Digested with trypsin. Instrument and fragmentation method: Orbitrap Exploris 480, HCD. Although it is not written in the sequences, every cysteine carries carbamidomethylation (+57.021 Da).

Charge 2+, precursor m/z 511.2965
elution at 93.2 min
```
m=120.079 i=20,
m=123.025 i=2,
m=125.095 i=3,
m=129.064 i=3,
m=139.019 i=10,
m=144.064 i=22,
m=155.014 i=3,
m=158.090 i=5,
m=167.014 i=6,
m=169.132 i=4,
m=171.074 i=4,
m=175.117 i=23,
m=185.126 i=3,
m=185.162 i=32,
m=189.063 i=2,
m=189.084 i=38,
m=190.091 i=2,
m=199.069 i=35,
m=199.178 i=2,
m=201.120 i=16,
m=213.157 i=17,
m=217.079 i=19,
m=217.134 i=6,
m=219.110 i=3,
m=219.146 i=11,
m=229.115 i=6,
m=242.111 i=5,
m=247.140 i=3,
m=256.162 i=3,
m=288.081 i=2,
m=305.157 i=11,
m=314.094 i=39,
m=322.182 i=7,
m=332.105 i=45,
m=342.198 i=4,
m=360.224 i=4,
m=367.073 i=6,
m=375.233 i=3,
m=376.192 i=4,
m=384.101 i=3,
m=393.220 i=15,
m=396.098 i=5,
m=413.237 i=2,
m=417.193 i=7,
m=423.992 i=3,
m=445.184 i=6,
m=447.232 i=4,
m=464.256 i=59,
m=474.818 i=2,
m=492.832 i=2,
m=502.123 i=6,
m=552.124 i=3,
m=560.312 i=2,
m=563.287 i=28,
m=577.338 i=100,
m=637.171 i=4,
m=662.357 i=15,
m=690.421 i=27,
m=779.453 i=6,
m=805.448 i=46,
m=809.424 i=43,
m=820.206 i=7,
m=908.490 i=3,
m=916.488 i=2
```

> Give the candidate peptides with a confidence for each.
LVFVGMSLR
Match confidence: confident

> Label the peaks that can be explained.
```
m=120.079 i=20 [imm(F)],
m=123.025 i=2 [unknown],
m=125.095 i=3 [unknown],
m=129.064 i=3 [unknown],
m=139.019 i=10 [unknown],
m=144.064 i=22 [unknown],
m=155.014 i=3 [unknown],
m=158.090 i=5 [y(1)-NH3],
m=167.014 i=6 [unknown],
m=169.132 i=4 [unknown],
m=171.074 i=4 [unknown],
m=175.117 i=23 [y(1)],
m=185.126 i=3 [unknown],
m=185.162 i=32 [a(2)],
m=189.063 i=2 [unknown],
m=189.084 i=38 [unknown],
m=190.091 i=2 [unknown],
m=199.069 i=35 [unknown],
m=199.178 i=2 [unknown],
m=201.120 i=16 [unknown],
m=213.157 i=17 [b(2)],
m=217.079 i=19 [unknown],
m=217.134 i=6 [unknown],
m=219.110 i=3 [unknown],
m=219.146 i=11 [unknown],
m=229.115 i=6 [unknown],
m=242.111 i=5 [unknown],
m=247.140 i=3 [unknown],
m=256.162 i=3 [unknown],
m=288.081 i=2 [unknown],
m=305.157 i=11 [unknown],
m=314.094 i=39 [unknown],
m=322.182 i=7 [unknown],
m=332.105 i=45 [unknown],
m=342.198 i=4 [unknown],
m=360.224 i=4 [b(3)],
m=367.073 i=6 [unknown],
m=375.233 i=3 [y(3)],
m=376.192 i=4 [unknown],
m=384.101 i=3 [unknown],
m=393.220 i=15 [unknown],
m=396.098 i=5 [unknown],
m=413.237 i=2 [unknown],
m=417.193 i=7 [unknown],
m=423.992 i=3 [unknown],
m=445.184 i=6 [unknown],
m=447.232 i=4 [unknown],
m=464.256 i=59 [unknown],
m=474.818 i=2 [unknown],
m=492.832 i=2 [unknown],
m=502.123 i=6 [unknown],
m=552.124 i=3 [unknown],
m=560.312 i=2 [unknown],
m=563.287 i=28 [y(5)],
m=577.338 i=100 [unknown],
m=637.171 i=4 [unknown],
m=662.357 i=15 [y(6)],
m=690.421 i=27 [unknown],
m=779.453 i=6 [unknown],
m=805.448 i=46 [unknown],
m=809.424 i=43 [y(7)],
m=820.206 i=7 [unknown],
m=908.490 i=3 [y(8)],
m=916.488 i=2 [unknown]
```

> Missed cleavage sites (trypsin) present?
Missed cleavages: none.

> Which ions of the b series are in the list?
b2 and b3.